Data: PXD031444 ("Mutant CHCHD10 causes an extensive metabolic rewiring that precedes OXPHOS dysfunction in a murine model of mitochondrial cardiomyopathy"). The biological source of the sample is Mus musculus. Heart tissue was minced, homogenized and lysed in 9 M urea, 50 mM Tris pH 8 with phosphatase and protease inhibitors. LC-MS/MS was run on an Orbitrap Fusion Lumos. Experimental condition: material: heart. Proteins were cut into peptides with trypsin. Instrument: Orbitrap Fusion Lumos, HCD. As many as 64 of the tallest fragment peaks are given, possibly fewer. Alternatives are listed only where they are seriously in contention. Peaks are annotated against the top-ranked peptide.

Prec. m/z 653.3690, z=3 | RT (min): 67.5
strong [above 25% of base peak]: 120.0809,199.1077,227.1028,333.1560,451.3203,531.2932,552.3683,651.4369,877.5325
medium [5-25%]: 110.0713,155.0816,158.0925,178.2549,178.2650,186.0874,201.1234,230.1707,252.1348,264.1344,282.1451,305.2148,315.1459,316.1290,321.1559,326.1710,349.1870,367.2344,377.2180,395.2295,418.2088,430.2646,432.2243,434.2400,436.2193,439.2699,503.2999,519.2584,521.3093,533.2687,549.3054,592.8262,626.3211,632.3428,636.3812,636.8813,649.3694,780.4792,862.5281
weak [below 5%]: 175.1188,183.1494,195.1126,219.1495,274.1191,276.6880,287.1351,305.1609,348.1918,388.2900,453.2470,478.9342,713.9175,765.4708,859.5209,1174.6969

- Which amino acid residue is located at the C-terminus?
  The residue is lysine (K).

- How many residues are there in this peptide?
  16 residues long.

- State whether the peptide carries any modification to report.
  Yes, it has a TMTpro tag on K16.

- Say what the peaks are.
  [(120.0809, "imm F"), (155.0816, "internal PG"), (158.0925, "a2+"), (186.0874, "b2+"), (195.1126, "internal PP"), (199.1077, "internal TP"), (201.1234, "internal VT"), (227.1028, "internal PE"), (252.1348, "internal PGP"), (264.1344, "internal PPS-H2O"), (276.6880, "y2++"), (282.1451, "internal PPS"), (305.1609, "a3+"), (305.2148, "intact tag"), (315.1459, "b3-H2O+"), (316.1290, "b3-NH3+"), (326.1710, "internal PEV"), (333.1560, "b3+"), (348.1918, "internal FVT"), (349.1870, "internal PGPP"), (395.2295, "internal PPSI"), (430.2646, "y5-H2O++"), (432.2243, "b4+"), (436.2193, "internal PGPPS"), (439.2699, "y5++"), (451.3203, "y1+"), (533.2687, "b5+"), (549.3054, "internal PGPPSI"), (552.3683, "y2+"), (636.3812, "y9++"), (636.8813, "y9++ isotope"), (651.4369, "y3+"), (780.4792, "y4+"), (859.5209, "y5-H2O+"), (877.5325, "y5+"), (1174.6969, "y8+")]

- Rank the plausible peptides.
  1. NAFVTPGPPSIPEVTK[+304.2071] (0.99)

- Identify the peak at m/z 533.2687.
  Ion: b5+. m/z: 533.2687. Corresponds to the first 5 residues (NAFVT), charge 1+.